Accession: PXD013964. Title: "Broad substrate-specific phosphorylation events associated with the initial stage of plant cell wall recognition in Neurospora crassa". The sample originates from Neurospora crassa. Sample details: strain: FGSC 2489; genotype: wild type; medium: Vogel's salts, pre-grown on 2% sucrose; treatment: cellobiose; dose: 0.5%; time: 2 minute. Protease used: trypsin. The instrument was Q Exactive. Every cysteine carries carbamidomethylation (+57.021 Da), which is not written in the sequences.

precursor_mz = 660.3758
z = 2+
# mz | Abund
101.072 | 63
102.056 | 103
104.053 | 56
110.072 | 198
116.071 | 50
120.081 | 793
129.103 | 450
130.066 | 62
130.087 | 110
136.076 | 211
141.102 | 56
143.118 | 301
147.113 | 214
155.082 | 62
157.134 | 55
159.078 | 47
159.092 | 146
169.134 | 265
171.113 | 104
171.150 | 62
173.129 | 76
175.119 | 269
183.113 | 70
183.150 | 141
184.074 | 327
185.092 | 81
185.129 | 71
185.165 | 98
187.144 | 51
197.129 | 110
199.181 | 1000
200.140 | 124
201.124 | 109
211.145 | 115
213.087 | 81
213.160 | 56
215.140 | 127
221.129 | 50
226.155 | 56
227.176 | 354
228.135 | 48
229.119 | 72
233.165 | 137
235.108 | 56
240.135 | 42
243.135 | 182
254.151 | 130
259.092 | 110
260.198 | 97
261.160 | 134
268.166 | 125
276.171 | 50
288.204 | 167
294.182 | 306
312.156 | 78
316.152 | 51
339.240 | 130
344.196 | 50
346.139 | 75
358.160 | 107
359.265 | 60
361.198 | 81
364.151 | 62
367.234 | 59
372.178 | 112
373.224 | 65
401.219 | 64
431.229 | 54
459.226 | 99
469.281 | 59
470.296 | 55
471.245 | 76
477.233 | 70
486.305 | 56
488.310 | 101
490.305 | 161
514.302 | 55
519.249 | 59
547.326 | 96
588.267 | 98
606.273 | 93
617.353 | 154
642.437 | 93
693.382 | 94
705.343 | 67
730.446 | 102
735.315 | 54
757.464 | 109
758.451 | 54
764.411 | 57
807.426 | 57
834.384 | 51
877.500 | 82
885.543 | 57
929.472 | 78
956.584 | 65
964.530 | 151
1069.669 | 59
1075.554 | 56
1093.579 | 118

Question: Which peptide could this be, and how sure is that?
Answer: {"LLESFLEEVIK": "99%"}

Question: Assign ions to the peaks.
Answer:
m/z 102.06: imm(E)
m/z 120.08: imm(F)
m/z 129.10: y1-H2O
m/z 130.09: y1-NH3
m/z 147.11: y1
m/z 199.18: a2
m/z 227.18: b2
m/z 260.20: y2
m/z 346.14: int. ESF-H2O
m/z 358.16: int. EEV
m/z 359.27: y3
m/z 364.15: int. ESF
m/z 372.18: int. LEE
m/z 470.30: y4-H2O
m/z 471.25: int. LEEV
m/z 477.23: int. LESF
m/z 488.31: y4
m/z 519.25: int. FLEE
m/z 617.35: y5
m/z 730.45: y6
m/z 877.50: y7
m/z 964.53: y8
m/z 1075.55: y9-H2O
m/z 1093.58: y9

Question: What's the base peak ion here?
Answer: The ion at m/z 199.181 is a2, corresponding to the first 2 residues (LL), charge 1+, minus CO.

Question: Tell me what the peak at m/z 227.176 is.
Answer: m/z 227.176 represents b2, namely the first 2 residues (LL), charge 1+.